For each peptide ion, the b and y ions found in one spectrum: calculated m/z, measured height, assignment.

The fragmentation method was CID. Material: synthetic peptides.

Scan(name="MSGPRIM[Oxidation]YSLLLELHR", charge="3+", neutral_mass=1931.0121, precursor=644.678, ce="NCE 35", productMz=np.array([213.135,312.178,334.198,390.740,395.191,425.262,447.282,476.723,490.798,520.239,554.305,572.330,576.781,633.323,667.389,689.865,702.389,754.386,780.473,789.375,810.928,857.477,879.458,893.557,952.438,980.589,1039.470,1143.652,1152.554,1265.638]), intensity=np.array([0.12,0.17,0.08,0.12,0.12,0.33,0.08,0.08,0.08,0.17,0.79,0.08,0.29,0.42,1.00,0.12,0.12,0.21,0.50,0.29,0.08,0.08,0.25,0.12,0.08,0.04,0.12,0.12,0.25,0.08]), ion=["y3^2","y2","y5^2","y6^2","b7^2","y3","y7^2","b8^2","y8^2","b9^2","y4","y9^2","b10^2","b11^2","y5","b12^2","y11^2","b13^2","y6","b7","b14^2","y14^2","b15^2","y7","b8","y8","b9","y9","b10","b11"])

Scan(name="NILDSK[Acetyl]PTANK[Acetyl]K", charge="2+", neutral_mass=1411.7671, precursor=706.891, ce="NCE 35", productMz=np.array([228.134,317.218,341.218,431.261,456.245,479.272,502.298,536.785,543.277,593.327,603.346,649.869,700.399,713.383,810.436,870.504,911.483,957.536,982.520,1072.563,1096.563,1185.647,1266.669]), intensity=np.array([0.07,0.05,0.10,0.15,0.10,0.02,0.05,0.01,0.08,0.48,0.02,0.04,1.00,0.08,0.02,0.14,0.03,0.22,0.12,0.45,0.04,0.28,0.06]), ion=["b2","y2","b3","y3","b4","y8^2","y4","y9^2","b5","y10^2","y5","y11^2","y6","b6","b7","y7","b8","y8","b9","y9","b10","y10","b11"])

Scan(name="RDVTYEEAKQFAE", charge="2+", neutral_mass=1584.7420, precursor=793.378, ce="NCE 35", productMz=np.array([272.135,347.182,366.166,371.204,447.204,472.251,476.225,494.225,546.770,610.799,622.320,635.315,657.814,684.333,693.357,715.328,719.852,764.357,822.399,893.400,951.442,964.437,1092.532,1114.505,1215.553,1220.591,1314.621,1429.648]), intensity=np.array([0.06,0.07,0.03,0.05,0.01,0.10,0.15,0.08,0.15,0.51,0.15,0.25,0.05,0.49,0.21,0.02,0.26,0.49,0.07,0.75,0.05,0.91,1.00,0.03,0.02,0.18,0.05,0.01]), ion=["b2","y6^2","y3","b3","b7^2","b4","y8^2","y4","b9^2","b10^2","y5","b5","y11^2","b11^2","y6","y12^2","b12^2","b6","y7","b7","y8","b8","b9","y9","y10","b10","y11","y12"])

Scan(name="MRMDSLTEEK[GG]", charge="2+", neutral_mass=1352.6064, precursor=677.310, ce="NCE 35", productMz=np.array([261.156,288.149,390.198,482.715,519.241,534.216,611.790,620.289,621.248,733.373,734.332,820.405,835.380,935.432,964.423,1066.472,1093.465]), intensity=np.array([0.16,0.01,0.08,0.05,0.06,0.10,0.03,1.00,0.08,0.02,0.26,0.06,0.20,0.01,0.32,0.02,0.34]), ion=["y1","b2","y2","b8^2","y3","b4","y9^2","y4","b5","y5","b6","y6","b7","y7","b8","y8","b9"])